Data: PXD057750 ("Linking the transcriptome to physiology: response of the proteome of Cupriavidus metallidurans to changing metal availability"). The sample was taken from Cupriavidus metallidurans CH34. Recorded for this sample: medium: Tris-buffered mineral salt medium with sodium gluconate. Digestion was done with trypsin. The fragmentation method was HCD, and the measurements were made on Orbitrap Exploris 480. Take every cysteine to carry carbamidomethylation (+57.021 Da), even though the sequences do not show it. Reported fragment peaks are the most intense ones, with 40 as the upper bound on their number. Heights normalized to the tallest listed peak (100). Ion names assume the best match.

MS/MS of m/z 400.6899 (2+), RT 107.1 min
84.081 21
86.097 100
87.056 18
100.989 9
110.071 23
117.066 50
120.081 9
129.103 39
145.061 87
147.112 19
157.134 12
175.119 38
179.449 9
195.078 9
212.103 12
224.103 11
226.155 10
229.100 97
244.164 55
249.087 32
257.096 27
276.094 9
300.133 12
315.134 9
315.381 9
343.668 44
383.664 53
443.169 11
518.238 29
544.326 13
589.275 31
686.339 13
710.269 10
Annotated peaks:
147.11 y1 +K
244.16 y2 +P
518.24 y4 +CN
589.28 y5 +A
343.67 y6++ +P
212.10 b2 +NP
443.17 b4 +AC
129.10 y1-H2O
226.16 y2-H2O
195.08 b2-NH3
87.06 a1
84.08 K-NH3 immonium
Best candidate: NPACNPK, 0.99
Elemental formula: C32H53N11O11S
Theoretical neutral mass: 799.3647 Da
Precursor error: +0.7 ppm
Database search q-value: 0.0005
From protein: Extra-cytoplasmic Solute Receptor protein (bug, Q1LR19)
Position in protein: 102-108
Organism: Cupriavidus metallidurans
Cleavage: one end was not made by the enzyme
Stretches of unproven order: none